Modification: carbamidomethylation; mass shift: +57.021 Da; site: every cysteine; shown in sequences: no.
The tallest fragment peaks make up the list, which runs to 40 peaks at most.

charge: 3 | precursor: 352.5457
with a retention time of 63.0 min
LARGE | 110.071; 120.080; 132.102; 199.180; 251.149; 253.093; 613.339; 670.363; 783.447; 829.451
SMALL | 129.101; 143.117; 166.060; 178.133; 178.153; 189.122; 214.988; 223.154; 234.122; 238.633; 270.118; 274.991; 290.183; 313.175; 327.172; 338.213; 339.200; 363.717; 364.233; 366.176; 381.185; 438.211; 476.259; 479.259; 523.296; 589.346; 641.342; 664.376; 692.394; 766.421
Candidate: LLHDKLFGL (prob. 0.99)
Modifications: none
Calculated monoisotopic mass: 1054.6175 Da
Error: -2.1 ppm
Bond coverage: 5 of 8
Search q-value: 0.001
From protein: N-alpha-acetyltransferase 35, NatC auxiliary subunit (NAA35, Q5VZE5)
Position in protein: 48-56
Measured neutral mass: 1054.615 Da
Order not shown by the fragments: K5-F7
Interpreted peaks:
- imm F, 120.08
- y7, 829.45
- imm H, 110.07
- y1, 132.10
- internal LH, 251.15
- a2, 199.18
- internal HD, 253.09
- b5-H2O, 589.35
- y2, 189.12
- b4, 479.26
- internal LH-CO, 223.15
- y6, 692.39
- internal LHD, 366.18
- internal HDK, 381.19
- b3, 364.23

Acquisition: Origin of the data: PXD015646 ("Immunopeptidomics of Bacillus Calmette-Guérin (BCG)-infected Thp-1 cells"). Sample conditions: organism: Homo sapiens infected with Mycobacterium bovis BCG; strain: THP-1; material: macrophage-like cells (PMA-differentiated); treatment: infection with BCG-GFP; extract: HLA class I-bound peptides (W6/32 immunoprecipitation); fraction: pooled odd HPLC fractions. Enzyme: none (no digestion step). Measured on Orbitrap Fusion Lumos.